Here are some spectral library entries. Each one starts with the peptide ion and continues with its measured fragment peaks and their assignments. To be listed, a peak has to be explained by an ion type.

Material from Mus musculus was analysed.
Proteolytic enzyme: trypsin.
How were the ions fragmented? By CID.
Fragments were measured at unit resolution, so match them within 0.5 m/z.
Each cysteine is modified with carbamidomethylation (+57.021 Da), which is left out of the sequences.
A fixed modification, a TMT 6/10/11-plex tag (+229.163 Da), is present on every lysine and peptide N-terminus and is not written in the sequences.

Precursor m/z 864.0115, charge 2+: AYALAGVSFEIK
301.14	33	b(1)
376.27	77	y(1)
464.14	49	b(2)
489.24	56	y(2)
507.24	34	a(3)
535.32	78	b(3)
618.33	32	y(3)
648.17	96	b(4)
649.12	51	b(4) M+1
719.15	70	b(5)
776.25	73	b(6)
777.35	44	b(6) M+1
852.26	100	y(5)
875.45	48	b(7)
1008.29	67	y(7)
1079.46	46	y(8)
Est. probability: 99%

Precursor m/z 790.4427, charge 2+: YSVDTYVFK
376.15	27	y(1)
393.11	16	b(1)
480.11	14	b(2)
523.35	43	y(2)
579.12	13	b(3)
622.19	23	y(3)
694.08	98	b(4)
695.13	13	b(4) M+1
781.37	54	precursor-H2O++
785.26	11	y(4)
795.16	8	b(5)
886.45	100	y(5)
958.38	23	b(6)
1001.27	27	y(6)
1057.47	36	b(7)
1100.30	10	y(7)
1187.63	35	y(8)
1204.31	12	b(8)
Est. probability: 99%

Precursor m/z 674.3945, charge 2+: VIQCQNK
301.14	18	a(1)
329.23	48	b(1)
376.16	15	y(1)
442.23	32	b(2)
490.16	17	y(2)
570.18	31	b(3)
618.28	16	y(3)
665.66	100	precursor-H2O++
778.23	44	y(4)
906.22	52	y(5)
972.29	17	b(6)
973.33	7	b(6) M+1
1019.43	92	y(6)
Est. probability: 99%

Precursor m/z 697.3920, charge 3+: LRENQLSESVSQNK
376.20	12	y(1)
435.84	5	b(5)++
473.22	4	y(2)-NH3
490.37	43	y(2)
492.32	9	b(6)++
535.94	11	b(7)++
591.43	6	b(8)-H2O++
600.47	53	b(8)++
618.31	21	y(3)
634.92	26	b(9)-H2O++
643.90	76	b(9)++
684.51	67	b(10)-H2O++
688.30	10	y(4)-NH3
691.61	100	precursor-H2O+++
705.25	66	y(4)
727.94	12	b(11)-H2O++
736.87	36	b(11)++
791.93	14	b(12)-H2O++
800.88	29	b(12)++
804.40	10	y(5)
858.03	26	b(13)++
891.51	20	y(6)
1199.55	5	b(8)
1385.62	7	b(10)
Est. probability: 99%